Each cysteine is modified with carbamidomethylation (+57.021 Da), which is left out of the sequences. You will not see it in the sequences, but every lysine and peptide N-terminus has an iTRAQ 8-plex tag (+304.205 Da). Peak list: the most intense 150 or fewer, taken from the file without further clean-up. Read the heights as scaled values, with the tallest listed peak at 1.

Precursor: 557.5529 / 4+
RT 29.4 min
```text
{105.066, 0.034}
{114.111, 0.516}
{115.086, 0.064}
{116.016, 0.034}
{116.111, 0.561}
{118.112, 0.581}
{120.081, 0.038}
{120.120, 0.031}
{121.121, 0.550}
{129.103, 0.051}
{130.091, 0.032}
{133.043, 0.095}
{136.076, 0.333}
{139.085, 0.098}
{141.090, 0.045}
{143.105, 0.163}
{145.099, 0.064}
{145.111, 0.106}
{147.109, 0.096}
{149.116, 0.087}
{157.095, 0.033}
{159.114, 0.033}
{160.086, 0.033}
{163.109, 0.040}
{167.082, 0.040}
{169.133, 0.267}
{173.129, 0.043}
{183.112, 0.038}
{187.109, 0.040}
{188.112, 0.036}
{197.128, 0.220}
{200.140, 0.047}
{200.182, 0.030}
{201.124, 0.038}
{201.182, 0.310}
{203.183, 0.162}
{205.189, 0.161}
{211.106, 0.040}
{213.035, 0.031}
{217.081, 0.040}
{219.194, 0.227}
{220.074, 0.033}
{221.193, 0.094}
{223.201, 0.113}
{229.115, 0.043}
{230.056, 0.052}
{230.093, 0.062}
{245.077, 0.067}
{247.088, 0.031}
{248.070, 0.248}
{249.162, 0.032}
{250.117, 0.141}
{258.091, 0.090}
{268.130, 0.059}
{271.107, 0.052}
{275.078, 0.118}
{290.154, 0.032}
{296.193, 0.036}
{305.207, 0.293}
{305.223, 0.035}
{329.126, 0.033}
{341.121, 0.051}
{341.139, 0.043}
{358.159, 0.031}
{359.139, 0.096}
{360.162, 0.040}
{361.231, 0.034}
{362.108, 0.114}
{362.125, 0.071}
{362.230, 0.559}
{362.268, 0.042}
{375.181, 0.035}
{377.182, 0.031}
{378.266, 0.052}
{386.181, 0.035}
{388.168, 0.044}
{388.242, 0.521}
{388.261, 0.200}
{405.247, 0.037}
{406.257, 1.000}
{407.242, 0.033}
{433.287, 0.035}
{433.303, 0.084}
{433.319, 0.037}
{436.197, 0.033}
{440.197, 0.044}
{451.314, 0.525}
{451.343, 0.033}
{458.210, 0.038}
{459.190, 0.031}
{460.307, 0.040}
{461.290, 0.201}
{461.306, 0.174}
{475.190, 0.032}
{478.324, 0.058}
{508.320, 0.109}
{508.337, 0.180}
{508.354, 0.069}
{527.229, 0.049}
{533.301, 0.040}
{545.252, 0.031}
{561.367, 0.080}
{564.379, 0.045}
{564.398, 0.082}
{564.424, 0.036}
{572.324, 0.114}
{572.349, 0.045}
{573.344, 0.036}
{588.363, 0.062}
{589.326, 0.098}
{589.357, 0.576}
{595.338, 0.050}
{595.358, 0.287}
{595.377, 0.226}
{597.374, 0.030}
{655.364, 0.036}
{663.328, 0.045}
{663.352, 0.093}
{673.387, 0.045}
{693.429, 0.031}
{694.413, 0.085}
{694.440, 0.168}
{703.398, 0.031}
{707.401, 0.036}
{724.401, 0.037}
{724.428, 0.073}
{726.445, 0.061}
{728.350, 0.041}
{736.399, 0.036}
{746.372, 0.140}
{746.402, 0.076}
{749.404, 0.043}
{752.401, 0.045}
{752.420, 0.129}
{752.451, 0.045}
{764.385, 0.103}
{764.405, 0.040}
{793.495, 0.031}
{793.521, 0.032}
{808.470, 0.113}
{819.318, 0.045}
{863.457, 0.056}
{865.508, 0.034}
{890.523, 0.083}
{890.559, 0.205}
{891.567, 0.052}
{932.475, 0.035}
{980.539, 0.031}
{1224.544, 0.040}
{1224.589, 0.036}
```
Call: TPCTVSCNIPVVSGK (99%)
Elemental formula: C81[13C]14H163N25[15N]2O29S2
Theoretical neutral mass: 2226.1962 Da
Mass error: -6.1 ppm
Matched intensity: 34%
Backbone bonds with an ion: 11 of 14
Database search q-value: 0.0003
Protein: Fibrinogen beta chain (FGB, A0ABI7Z0Z5)
Location: 265-279
Organism: Felis catus
Order not fixed by the main ion series: P2-C3, S6-N8
Fragment annotation: 451.314 -> y(1) | 508.337 -> y(2) | 595.377 -> y(3) | 694.440 -> y(4) | 793.495 -> y(5) | 890.559 -> y(6) | 406.257 -> b(1) | 663.352 -> b(3) | 764.385 -> b(4) | 863.457 -> b(5) | 1224.544 -> b(8) | 433.303 -> y(1)-H2O | 746.372 -> b(4)-H2O | 932.475 -> b(6)-H2O | 378.266 -> a(1) | 296.193 -> int(PVV) | 359.139 -> int(PCT) | 133.043 -> imm C(cam) | 114.111 -> reporter | 116.111 -> reporter | 118.112 -> reporter | 120.120 -> reporter | 121.121 -> reporter | 891.567 -> y(6) isotope

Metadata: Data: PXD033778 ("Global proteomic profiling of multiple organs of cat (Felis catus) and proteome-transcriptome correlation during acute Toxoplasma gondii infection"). Material from Felis catus was analysed. The enzyme used for digestion was trypsin. Data were collected on TripleTOF 5600.